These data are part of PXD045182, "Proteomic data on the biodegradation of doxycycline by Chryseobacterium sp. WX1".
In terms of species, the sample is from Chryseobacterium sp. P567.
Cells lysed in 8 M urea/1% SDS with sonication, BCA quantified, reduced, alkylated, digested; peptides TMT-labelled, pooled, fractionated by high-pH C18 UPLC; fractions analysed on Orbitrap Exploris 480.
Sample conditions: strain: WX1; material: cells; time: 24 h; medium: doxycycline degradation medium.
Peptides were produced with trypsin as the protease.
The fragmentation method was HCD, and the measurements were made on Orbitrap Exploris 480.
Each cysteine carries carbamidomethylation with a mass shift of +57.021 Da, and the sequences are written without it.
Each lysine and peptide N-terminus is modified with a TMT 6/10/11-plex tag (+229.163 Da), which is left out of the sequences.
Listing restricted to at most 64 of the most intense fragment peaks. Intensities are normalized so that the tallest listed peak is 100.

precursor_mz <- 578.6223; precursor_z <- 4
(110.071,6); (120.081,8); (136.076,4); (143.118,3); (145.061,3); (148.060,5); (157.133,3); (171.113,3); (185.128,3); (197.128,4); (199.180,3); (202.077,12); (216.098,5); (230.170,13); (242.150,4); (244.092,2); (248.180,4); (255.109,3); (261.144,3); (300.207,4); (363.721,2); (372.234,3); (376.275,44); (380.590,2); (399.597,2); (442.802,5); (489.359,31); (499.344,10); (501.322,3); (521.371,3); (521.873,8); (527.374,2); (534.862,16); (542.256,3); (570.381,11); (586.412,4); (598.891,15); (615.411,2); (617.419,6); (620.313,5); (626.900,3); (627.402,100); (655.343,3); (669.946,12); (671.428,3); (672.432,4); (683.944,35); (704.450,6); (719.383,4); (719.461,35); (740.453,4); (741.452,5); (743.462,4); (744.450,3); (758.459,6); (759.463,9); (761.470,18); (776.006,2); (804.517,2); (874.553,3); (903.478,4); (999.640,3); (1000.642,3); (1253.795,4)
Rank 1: SKPLIAAGGIALGSQIK
Estimated confidence: almost certain, 99%
PTMs: only the fixed ones | Theoretical neutral mass: 2310.4607 Da | Mass error: -0.3 ppm | From protein: Nitronate monooxygenase (EU348_16515, A0A411DU54) | Peptide ends: one end was not made by the enzyme | Order not fixed by the main ion series: S1-L4
Identified fragments:
- b(9)++, 627.402
- y(1)+, 376.275
- b(10)++, 683.944
- b(11)++, 719.461
- y(2)+, 489.359
- y(5)+, 761.470
- b(6)++, 534.862
- b(8)++, 598.891
- tag ion, 230.170
- b(7)++, 570.381
- b(5)++, 499.344
- y(4)+, 704.450
- y(3)+, 617.419
- b(4)++, 442.802
- int SQ, 216.098
- y(5)-H2O+, 743.462
- b(9)+, 1253.795
- int QI, 242.150
- int IA-CO, 157.133
- y(6)+, 874.553
- y(5)-NH3+, 744.450
- int GS, 145.061
- int GI-CO, 143.118
- int IA, 185.128
- y(5)-H2O++, 372.234
- int GI, 171.113
- b(12)++, 776.006
- b(13)++, 804.517